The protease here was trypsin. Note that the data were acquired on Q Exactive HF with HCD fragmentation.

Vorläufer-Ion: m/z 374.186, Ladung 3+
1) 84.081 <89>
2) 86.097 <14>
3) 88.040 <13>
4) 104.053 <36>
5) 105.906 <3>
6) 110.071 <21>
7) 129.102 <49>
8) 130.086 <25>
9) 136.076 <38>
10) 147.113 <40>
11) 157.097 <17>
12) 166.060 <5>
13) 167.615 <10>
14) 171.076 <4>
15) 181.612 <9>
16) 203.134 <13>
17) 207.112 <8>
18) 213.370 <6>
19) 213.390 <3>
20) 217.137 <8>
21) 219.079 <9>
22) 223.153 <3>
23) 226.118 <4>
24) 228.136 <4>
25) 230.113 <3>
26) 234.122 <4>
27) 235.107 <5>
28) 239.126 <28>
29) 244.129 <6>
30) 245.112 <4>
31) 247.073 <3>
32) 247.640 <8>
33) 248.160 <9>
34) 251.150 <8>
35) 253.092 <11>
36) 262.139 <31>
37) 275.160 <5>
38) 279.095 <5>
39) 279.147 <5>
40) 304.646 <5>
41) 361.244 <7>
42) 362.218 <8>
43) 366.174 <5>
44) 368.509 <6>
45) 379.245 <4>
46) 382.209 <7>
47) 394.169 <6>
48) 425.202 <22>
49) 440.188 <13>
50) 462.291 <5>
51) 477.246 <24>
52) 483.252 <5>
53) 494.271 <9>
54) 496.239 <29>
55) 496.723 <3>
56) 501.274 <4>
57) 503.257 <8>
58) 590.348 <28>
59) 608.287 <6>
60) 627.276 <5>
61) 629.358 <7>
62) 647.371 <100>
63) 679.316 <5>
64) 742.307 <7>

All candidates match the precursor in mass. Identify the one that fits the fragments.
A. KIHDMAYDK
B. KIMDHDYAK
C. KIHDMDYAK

Select A (KIHDMAYDK).

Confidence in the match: 99%
Ion assignments: 84.081 Imm-K-NH3 | 86.097 Imm-L/I | 88.040 Imm-D | 104.053 Imm-M | 110.071 Imm-H | 129.102 y1-H2O | 130.086 y1-NH3 | 136.076 Imm-Y | 147.113 y1 | 181.612 b3-NH3++ | 207.112 AY-CO internal | 219.079 DM-CO internal | 223.153 IH-CO internal | 235.107 AY internal | 239.126 b4-NH3++ | 244.129 y2-H2O | 245.112 y2-NH3 | 247.073 DM internal | 247.640 b4++ | 251.150 IH internal | 253.092 HD internal | 262.139 y2 | 279.095 YD internal | 304.646 b5-NH3++ | 362.218 b3-NH3 | 366.174 IHD internal | 368.509 precursor-NH3+++ | 379.245 b3 | 425.202 y3 | 440.188 y7++ | 477.246 b4-NH3 | 494.271 b4 | 496.239 y4 | 496.723 y8++ | 608.287 b5-NH3 | 627.276 y5 | 679.316 b6-NH3 | 742.307 y6